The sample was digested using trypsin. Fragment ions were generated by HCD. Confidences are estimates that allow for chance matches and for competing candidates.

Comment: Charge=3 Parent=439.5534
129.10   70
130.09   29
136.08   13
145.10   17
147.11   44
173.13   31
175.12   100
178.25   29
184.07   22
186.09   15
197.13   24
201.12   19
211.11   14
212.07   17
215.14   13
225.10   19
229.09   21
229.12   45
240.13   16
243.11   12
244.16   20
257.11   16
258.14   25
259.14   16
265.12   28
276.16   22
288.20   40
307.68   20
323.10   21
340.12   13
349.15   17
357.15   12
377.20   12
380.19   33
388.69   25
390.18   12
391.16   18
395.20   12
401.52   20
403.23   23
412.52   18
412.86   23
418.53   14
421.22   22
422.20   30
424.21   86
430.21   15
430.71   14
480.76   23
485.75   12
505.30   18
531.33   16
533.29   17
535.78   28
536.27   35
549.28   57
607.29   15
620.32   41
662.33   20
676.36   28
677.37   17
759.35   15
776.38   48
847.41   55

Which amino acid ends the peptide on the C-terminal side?
That is lysine (K).

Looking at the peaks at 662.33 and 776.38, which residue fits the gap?
The difference is 114.05, which corresponds to asparagine (N), residue mass 114.04.

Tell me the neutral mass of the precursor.
Multiplying (m/z − 1.00728) by 3 gives a neutral mass of 1315.638 Da.

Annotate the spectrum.
y1 at 147.11; y2 at 276.16; y4 at 533.29; y5 at 662.33; y6 at 776.38; y6 2+ at 388.69; y7 at 847.41; y7 2+ at 424.21; y8 2+ at 480.76; b2 at 229.09; b3 at 357.15; y1-H2O at 129.10; y1-NH3 at 130.09; y2-H2O at 258.14; y6-NH3 at 759.35; y6-NH3 2+ at 380.19; y9-H2O 2+ at 535.78; y9-NH3 2+ at 536.27; b2-NH3 at 212.07; b3-NH3 at 340.12

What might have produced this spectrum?
NNQIANEEKEK, probability 99%

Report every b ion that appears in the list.
b2 and b3.

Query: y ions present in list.
y1, y2, y4, y5, y6, y7 and y8.